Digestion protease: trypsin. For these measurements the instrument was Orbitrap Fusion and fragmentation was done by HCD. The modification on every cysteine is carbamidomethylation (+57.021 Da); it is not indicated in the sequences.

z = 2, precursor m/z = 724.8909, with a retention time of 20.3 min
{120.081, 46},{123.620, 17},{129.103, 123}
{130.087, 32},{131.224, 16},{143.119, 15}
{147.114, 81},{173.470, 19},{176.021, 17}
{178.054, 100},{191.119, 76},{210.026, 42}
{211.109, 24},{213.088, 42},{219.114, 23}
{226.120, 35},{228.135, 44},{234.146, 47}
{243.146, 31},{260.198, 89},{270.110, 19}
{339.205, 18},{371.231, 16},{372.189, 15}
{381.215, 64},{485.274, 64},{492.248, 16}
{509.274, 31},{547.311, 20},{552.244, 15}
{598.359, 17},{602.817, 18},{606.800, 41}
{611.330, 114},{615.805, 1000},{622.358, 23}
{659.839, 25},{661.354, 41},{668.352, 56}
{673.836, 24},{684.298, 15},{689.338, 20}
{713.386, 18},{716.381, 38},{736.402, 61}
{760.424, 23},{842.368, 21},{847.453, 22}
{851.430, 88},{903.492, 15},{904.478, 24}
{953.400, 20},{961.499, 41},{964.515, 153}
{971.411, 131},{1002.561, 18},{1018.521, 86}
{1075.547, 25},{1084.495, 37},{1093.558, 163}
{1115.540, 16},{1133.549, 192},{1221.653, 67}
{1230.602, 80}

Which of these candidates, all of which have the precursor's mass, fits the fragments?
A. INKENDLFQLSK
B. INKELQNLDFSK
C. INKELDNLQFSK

Which one? C, INKELDNLQFSK.

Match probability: 0.99
Labelled peaks:
* 147.114 = y1+
* 234.146 = y2+
* 381.215 = y3+
* 509.274 = y4+
* 622.358 = y5+
* 736.402 = y6+
* 851.430 = y7+
* 964.515 = y8+
* 1093.558 = y9+
* 1221.653 = y10+
* 611.330 = y10++
* 668.352 = y11++
* 228.135 = b2+
* 485.274 = b4+
* 598.359 = b5+
* 713.386 = b6+
* 129.103 = y1-H2O+
* 130.087 = y1-NH3+
* 492.248 = y4-NH3+
* 1075.547 = y9-H2O+
* 602.817 = y10-NH3++
* 659.839 = y11-NH3++
* 211.109 = b2-NH3+
* 339.205 = b3-NH3+
* 716.381 = prec-NH3++
* 371.231 = internal KEL
* 372.189 = internal NKE
* 120.081 = imm. F